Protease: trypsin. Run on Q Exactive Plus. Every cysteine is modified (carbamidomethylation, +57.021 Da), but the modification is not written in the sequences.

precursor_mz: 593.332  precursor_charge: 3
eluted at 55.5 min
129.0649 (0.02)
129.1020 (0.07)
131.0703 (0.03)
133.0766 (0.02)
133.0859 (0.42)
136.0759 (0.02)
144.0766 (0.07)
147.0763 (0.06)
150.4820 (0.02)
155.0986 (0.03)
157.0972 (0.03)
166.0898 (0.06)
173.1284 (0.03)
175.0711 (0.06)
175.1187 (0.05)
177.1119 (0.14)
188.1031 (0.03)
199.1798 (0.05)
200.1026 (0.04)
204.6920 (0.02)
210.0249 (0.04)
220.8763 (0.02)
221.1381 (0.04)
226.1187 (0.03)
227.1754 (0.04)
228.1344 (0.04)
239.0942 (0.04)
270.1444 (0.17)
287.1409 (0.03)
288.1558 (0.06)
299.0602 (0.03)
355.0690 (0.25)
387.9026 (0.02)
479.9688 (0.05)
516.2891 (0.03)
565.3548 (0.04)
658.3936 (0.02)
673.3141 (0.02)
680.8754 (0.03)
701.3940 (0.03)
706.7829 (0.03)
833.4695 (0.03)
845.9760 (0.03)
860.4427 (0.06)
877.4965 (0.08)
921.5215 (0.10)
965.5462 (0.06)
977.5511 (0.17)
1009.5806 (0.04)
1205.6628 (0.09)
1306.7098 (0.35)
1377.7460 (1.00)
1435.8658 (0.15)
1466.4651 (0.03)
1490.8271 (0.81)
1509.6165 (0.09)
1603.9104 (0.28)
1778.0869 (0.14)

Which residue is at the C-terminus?
It is arginine (R).

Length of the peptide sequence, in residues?
Peptide length = 15 residues.

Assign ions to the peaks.
  175.12 y1 +R
  977.55 y7
  1205.66 y9 +LD
  1306.71 y10 +T
  1377.75 y11 +A
  1490.83 y12 +L
  1603.91 y13 +L
  845.98 y14^2+ +S
  175.07 b2 +SS
  288.16 b3 +L
  270.14 b3-H2O
  147.08 a2
  199.18 LL-CO internal
  227.18 LL internal
  136.08 imm(Y)

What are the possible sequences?
- SSLLATLDYLEQLRR 0.99

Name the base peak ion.
m/z 1377.7460 represents y11, namely the last 11 residues (ATLDYLEQLRR), charge 1+.